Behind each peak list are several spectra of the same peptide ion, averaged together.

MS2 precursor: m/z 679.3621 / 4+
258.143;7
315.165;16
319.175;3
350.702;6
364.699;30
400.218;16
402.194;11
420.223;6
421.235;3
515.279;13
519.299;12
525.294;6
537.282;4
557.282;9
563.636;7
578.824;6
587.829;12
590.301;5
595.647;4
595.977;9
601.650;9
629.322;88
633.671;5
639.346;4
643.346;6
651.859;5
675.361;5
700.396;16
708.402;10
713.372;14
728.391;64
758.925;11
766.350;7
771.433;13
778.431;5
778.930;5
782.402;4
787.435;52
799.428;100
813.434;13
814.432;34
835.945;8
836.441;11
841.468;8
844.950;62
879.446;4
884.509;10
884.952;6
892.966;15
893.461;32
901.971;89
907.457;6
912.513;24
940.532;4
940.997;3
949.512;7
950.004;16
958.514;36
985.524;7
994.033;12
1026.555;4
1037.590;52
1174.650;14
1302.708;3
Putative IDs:
1. RNMINVALNN(deam)GTLQHPVKGVHTGSR (prob. 0.99)
Modified residues: deamidation on N10
Molecular formula: C114H192N40O35S
Theoretical neutral mass: 2713.4194 Da
Taxon: Escherichia coli
Residues whose order the peaks leave open: R1-M3, G19-V20, G23-R25
Fragment ions: 258.143 b4 2+, 315.165 b5 2+, 319.175 y3, 364.699 b6 2+, 400.218 b7 2+, 402.194 b3, 420.223 y4, 421.235 y8 2+, 515.279 b4, 519.299 y10 2+, 525.294 y15 3+, 557.282 y5, 563.636 y16 3+, 578.824 y11-H2O 2+, 587.829 y11 2+, 601.650 y17 3+, 629.322 b5, 639.346 y18 3+, 643.346 y12-NH3 2+, 651.859 y12 2+, 700.396 a6, 708.402 y13 2+, 713.372 y7, 728.391 b6, 758.925 y14 2+, 771.433 a7, 778.431 y15-H2O 2+, 778.930 y15-NH3 2+, 782.402 b7-NH3, 787.435 y15 2+, 799.428 b7, 835.945 y16-H2O 2+, 836.441 y16-NH3 2+, 841.468 y8, 844.950 y16 2+, 879.446 b16-NH3 2+, 884.509 a8, 892.966 y17-H2O 2+, 893.461 y17-NH3 2+, 901.971 y17 2+, 912.513 b8, 940.532 y9, 949.512 y18-H2O 2+, 950.004 y18-NH3 2+, 958.514 y18 2+, 985.524 y19-NH3 2+, 994.033 y19 2+, 1026.555 b9, 1037.590 y10, 1174.650 y11, 1302.708 y12

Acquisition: The sample was prepared from Escherichia coli. The peptide ions were fragmented by HCD.